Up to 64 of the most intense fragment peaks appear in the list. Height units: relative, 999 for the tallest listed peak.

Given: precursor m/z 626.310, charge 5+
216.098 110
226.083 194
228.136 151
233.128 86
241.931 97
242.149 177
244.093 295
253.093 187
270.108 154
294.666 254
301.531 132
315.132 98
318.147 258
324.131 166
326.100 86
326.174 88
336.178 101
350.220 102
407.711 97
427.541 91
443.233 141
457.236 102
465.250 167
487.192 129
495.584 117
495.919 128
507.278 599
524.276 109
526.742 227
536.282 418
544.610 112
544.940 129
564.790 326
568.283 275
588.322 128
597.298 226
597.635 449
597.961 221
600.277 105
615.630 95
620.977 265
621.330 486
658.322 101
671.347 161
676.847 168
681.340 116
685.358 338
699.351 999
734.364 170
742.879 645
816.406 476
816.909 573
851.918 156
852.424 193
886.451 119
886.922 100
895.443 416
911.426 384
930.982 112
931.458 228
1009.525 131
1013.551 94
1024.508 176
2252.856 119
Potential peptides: {"VLHDAYPDLNEASAFDQIDKAPEERQR": "very strong, 99%"}
PTMs: none
Chemical formula: C135H207N39O47
Calculated monoisotopic mass: 3126.5007 Da
Explained intensity: 82%
Cleavages seen: 18 of 26
From protein: Elongation factor Tu (tuf, A0ABY6ICY7)
Location: 35-61
Taxon: Streptomyces peucetius
Neutral mass: 3126.514 Da
Order not fixed by the main ion series: V1-H3, P7-D8, N10-E11, P22-E23, E24-R27
Fragment matches: 699.35 = b6; 742.88 = y12++; 507.28 = y8++; 816.91 = y13++ M+1; 621.33 = y10++; 816.41 = y13++; 597.64 = y15+++ M+1; 536.28 = b5; 895.44 = y15++; 911.43 = b8; 685.36 = y11++; 564.79 = y9++; 244.09 = int(NE); 568.28 = y14+++; 620.98 = y16+++; 294.67 = y4++; 597.30 = y15+++; 226.08 = int(NE-H2O); 852.42 = y14++ M+1; 253.09 = int(HD); 242.15 = int(QI); 1024.51 = b9; 734.36 = y12-NH3++; 676.85 = y11-NH3++; 465.25 = b4; 324.13 = int(HDA); 671.35 = a6; 851.92 = y14++; 228.14 = int(LN); 443.23 = y7++; 544.94 = y13+++ M+1; 487.19 = int(HDAY); 495.92 = y12+++ M+1; 588.32 = y4; 886.45 = y15-H2O++; 495.58 = y12+++; 681.34 = b6-H2O; 544.61 = y13+++; 216.10 = int(NE-CO); 457.24 = y11+++; 350.22 = b3; 886.92 = y15-NH3++; 315.13 = int(NEA); 407.71 = y6++; 1013.55 = y8; 233.13 = b4++

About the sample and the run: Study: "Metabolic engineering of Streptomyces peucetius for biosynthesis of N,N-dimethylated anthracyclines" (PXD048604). Organism of origin: Streptomyces peucetius subsp. caesius. For digestion, trypsin was used. Spectra were acquired by HCD fragmentation; the instrument was Q Exactive HF.